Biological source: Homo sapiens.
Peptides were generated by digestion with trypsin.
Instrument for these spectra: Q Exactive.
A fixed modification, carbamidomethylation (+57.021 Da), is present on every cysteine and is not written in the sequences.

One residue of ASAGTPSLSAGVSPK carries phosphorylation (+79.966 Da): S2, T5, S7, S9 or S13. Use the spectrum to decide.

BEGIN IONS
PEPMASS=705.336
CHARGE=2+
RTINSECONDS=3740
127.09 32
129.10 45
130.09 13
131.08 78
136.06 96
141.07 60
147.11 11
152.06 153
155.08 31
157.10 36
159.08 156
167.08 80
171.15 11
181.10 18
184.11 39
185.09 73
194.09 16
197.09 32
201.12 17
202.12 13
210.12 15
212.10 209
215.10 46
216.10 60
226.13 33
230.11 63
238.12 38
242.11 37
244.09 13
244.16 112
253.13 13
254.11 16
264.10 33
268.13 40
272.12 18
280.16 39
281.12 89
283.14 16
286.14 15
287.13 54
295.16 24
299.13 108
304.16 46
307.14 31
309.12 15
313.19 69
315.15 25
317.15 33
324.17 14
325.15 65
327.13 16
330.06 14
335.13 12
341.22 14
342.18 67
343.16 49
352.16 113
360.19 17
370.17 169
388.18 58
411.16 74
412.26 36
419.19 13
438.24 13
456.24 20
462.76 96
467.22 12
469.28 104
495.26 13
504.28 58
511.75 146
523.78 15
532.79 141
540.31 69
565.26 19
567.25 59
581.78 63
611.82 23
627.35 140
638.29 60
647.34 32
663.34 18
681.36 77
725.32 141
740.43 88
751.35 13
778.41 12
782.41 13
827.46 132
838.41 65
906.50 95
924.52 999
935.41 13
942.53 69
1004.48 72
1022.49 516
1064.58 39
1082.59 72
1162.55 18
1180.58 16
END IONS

The site is S13, that is, ASAGTPSLSAGVS[Phospho]PK. Checked against y3 at 411.16, y5 at 567.25 and y6 at 638.29: S13 fits, no fit for S9. The site that agrees with y3 at 411.16, y7 at 725.32 and y8 at 838.41 is S13 and not S7. Ion evidence (y10 2+ at 511.75, y7 at 725.32 and y10 at 1022.49) fits S13, not T5.

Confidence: very high, 99%
Interpreted peaks:
129.10 → y1-H2O
130.09 → y1-NH3
131.08 → a2
141.07 → b2-H2O
147.11 → y1
157.10 → GV internal
159.08 → b2
167.08 → PS-H2O internal
185.09 → PS internal
201.12 → SL internal
202.12 → a3
212.10 → b3-H2O
216.10 → SAG internal
230.11 → b3
244.16 → y2
268.13 → TPS-H2O internal
286.14 → TPS internal
287.13 → b4
313.19 → y3-H3PO4
317.15 → SAGT internal
343.16 → GTPS internal
360.19 → a5
370.17 → b5-H2O
388.18 → b5
411.16 → y3
412.26 → y4-H3PO4
456.24 → PSLSA internal
462.76 → y10-H3PO4 2+
467.22 → b6-H2O
469.28 → y5-H3PO4
511.75 → y10 2+
540.31 → y6-H3PO4
567.25 → y5
581.78 → y12-H2O 2+
627.35 → y7-H3PO4
638.29 → y6
725.32 → y7
740.43 → y8-H3PO4
827.46 → y9-H3PO4
838.41 → y8
924.52 → y10-H3PO4
1004.48 → y10-H2O
1022.49 → y10
1082.59 → y12-H3PO4
1162.55 → y12-H2O